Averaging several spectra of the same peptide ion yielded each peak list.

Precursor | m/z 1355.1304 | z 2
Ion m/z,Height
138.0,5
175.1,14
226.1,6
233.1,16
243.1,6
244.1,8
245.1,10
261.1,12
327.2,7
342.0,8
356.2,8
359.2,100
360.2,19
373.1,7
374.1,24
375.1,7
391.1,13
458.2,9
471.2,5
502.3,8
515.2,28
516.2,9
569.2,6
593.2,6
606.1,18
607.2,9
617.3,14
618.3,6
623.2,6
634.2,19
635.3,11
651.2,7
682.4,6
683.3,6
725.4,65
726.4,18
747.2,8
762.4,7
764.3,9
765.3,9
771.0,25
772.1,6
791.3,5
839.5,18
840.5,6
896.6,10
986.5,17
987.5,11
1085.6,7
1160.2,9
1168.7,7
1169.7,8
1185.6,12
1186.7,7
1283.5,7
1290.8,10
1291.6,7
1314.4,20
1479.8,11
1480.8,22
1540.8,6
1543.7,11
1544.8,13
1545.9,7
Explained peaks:
175.1: y1
359.2: y3
458.2: y4
515.2: y5
725.4: y7
839.5: y8
986.5: y9
1085.6: y10
1543.7: y14
1160.2: y21++
391.1: b3
651.2: b5
764.3: b6
245.1: y2-NH3
342.0: y3-NH3
226.1: b2-H2O
373.1: b3-H2O
374.1: b3-NH3
471.2: b4-NH3
634.2: b5-NH3
747.2: b6-NH3
623.2: a5
360.2: y3 M+1
375.1: b3-NH3 M+1
516.2: y5 M+1
726.4: y7 M+1
840.5: y8 M+1
987.5: y9 M+1
1544.8: y14 M+1
Peptide candidates:
* QDM[Oxidation]PYLQ[Deamidated]DGTPVDM[Oxidation]VFNPLGVPSR (85%)
* QDM[Oxidation]PYLQDGTPVDM[Oxidation]VFN[Deamidated]PLGVPSR (5%)
* Q[Deamidated]DM[Oxidation]PYLQDGTPVDM[Oxidation]VFNPLGVPSR (5%)
Positional isomers that this scan does not fully resolve.
Formula: C118H181N29O40S2
Theoretical neutral mass: 2708.2462 Da
Backbone bonds with an ion: 12 of 23
Order taken from the database: Q1-M3, P4-Y5, Q7-T10, P11-M14, P18-L19, P22-S23

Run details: Biological source: Zea mays. Fragmentation = HCD. The fragment scans are low resolution (about ±0.5 m/z).